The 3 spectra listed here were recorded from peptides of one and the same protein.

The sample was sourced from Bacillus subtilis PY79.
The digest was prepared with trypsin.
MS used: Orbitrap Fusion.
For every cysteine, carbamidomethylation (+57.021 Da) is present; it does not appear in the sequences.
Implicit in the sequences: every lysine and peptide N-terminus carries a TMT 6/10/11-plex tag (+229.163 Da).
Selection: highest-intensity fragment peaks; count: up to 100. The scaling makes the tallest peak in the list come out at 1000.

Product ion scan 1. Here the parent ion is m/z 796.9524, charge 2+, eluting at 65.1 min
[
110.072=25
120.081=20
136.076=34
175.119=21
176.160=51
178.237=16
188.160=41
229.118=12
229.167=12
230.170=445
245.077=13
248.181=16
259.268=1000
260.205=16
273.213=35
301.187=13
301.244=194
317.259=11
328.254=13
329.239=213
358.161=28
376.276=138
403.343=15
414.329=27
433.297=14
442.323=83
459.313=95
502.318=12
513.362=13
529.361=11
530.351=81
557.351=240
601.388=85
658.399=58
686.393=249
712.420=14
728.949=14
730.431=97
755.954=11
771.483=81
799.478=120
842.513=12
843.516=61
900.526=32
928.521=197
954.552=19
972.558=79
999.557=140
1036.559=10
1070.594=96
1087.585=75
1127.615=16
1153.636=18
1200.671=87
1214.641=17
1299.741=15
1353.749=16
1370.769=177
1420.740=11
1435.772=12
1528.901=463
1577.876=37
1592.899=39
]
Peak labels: 376.276 is y1 +K | 1036.559 is y7 | 329.239 is b1 +V | 442.323 is b2 +I | 557.351 is b3 +D | 686.393 is b4 +E | 799.478 is b5 +I | 928.521 is b6 +E | 999.557 is b7 +A | 1070.594 is b8 +A | 459.313 is y2-CH4SO | 530.351 is y3-CH4SO | 601.388 is y4-CH4SO | 730.431 is y5-CH4SO | 843.516 is y6-CH4SO | 972.558 is y7-CH4SO | 1087.585 is y8-CH4SO | 1200.671 is y9-CH4SO | 1153.636 is b9-CH4SO | 301.244 is a1 | 414.329 is a2 | 658.399 is a4 | 771.483 is a5 | 900.526 is a6 | 1592.899 is prec | 358.161 is int IDE | 230.170 is cleaved tag
Sequence: VIDEIEAAM[Oxidation]K
Confidence: 99%

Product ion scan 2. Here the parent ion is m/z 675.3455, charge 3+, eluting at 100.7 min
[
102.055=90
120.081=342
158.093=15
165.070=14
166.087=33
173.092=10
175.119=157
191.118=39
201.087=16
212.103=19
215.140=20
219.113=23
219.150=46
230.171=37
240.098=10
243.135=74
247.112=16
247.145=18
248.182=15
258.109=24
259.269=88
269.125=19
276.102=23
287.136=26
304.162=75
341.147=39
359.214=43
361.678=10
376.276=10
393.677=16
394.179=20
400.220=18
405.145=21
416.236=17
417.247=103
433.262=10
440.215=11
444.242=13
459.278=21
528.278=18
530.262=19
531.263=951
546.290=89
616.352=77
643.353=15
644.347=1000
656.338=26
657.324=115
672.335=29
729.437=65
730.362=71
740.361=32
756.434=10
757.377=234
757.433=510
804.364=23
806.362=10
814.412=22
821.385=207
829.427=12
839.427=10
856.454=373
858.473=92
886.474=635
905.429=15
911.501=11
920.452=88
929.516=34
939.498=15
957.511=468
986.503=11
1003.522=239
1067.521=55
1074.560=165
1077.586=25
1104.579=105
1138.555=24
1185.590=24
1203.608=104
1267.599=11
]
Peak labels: 175.119 is y1 +R | 304.162 is y2 +E | 417.247 is y3 +I | 546.290 is y4 +E | 821.385 is y6 +M[Oxidation]Q | 920.452 is y7 +V | 1067.521 is y8 +F | 1138.555 is y9 +A | 1267.599 is y10 +E | 359.214 is b1 +E | 416.236 is b2 +G | 531.263 is b3 +D | 644.347 is b4 +I | 757.433 is b5 +L | 886.474 is b6 +E | 957.511 is b7 +A | 1104.579 is b8 +F | 158.093 is y1-NH3 | 287.136 is y2-NH3 | 400.220 is y3-NH3 | 528.278 is y4-H2O | 656.338 is y5-H2O | 657.324 is y5-NH3 | 804.364 is y6-NH3 | 856.454 is y7-CH4SO | 1003.522 is y8-CH4SO | 1074.560 is y9-CH4SO | 1203.608 is y10-CH4SO | 939.498 is b7-H2O | 616.352 is a4 | 729.437 is a5 | 929.516 is a7 | 173.092 is int EA-CO | 191.118 is int AF-CO | 201.087 is int EA | 215.140 is int LE-CO | 219.113 is int AF | 219.150 is int FV-CO | 240.098 is int QE-H2O | 243.135 is int LE | 247.112 is int VM[Oxidation] | 247.145 is int FV | 258.109 is int QE | 276.102 is int M[Oxidation]Q | 394.179 is int FVM[Oxidation] | 405.145 is int M[Oxidation]QE | 102.055 is immonium E | 120.081 is immonium F | 230.171 is cleaved tag
Sequence: EGDILEAFVM[Oxidation]QEIER
Confidence: 99%

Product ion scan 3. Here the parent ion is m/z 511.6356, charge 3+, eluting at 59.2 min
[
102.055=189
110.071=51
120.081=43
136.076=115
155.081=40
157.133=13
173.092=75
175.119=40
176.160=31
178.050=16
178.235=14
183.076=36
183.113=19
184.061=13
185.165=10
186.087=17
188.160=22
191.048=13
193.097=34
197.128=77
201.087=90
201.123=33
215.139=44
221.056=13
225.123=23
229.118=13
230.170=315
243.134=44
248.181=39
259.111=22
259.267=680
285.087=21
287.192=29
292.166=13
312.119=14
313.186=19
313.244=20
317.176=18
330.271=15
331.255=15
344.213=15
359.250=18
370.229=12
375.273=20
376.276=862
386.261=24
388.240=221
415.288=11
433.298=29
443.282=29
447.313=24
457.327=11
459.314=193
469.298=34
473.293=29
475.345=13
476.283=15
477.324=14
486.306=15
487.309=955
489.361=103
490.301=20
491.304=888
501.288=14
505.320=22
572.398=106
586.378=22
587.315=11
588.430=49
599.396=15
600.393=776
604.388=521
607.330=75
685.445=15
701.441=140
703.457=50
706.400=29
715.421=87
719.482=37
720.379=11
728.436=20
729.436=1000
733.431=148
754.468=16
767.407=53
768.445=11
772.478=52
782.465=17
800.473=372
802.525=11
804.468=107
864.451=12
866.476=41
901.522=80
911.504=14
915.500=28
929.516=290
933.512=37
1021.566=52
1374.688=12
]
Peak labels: 376.276 is y1 +K | 491.304 is y2 +D | 604.388 is y3 +L | 733.431 is y4 +E | 804.468 is y5 +A | 933.512 is y6 +E | 287.192 is b1 +G | 388.240 is b2 +T | 487.309 is b3 +V | 600.393 is b4 +I | 729.436 is b5 +E | 800.473 is b6 +A | 929.516 is b7 +E | 359.250 is y1-NH3 | 473.293 is y2-H2O | 586.378 is y3-H2O | 715.421 is y4-H2O | 915.500 is y6-H2O | 370.229 is b2-H2O | 469.298 is b3-H2O | 782.465 is b6-H2O | 911.504 is b7-H2O | 459.314 is a3 | 572.398 is a4 | 701.441 is a5 | 772.478 is a6 | 901.522 is a7 | 173.092 is int EA-CO | 183.076 is int EA-H2O | 183.113 is int TV-H2O | 201.087 is int EA | 201.123 is int TV | 215.139 is int IE-CO | 225.123 is int IE-H2O | 229.118 is int LD | 243.134 is int IE | 102.055 is immonium E | 230.170 is cleaved tag
Sequence: GTVIEAELDK
Confidence: 99%

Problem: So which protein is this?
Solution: Translation initiation factor IF-2 (infB, P17889).

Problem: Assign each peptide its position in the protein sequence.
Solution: GTVIEAELDK (395-404), VIDEIEAAMK (602-611), EGDILEAFVMQEIER (701-715).

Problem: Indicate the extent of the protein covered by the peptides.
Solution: Covered: 35 of 716 residues = 5%.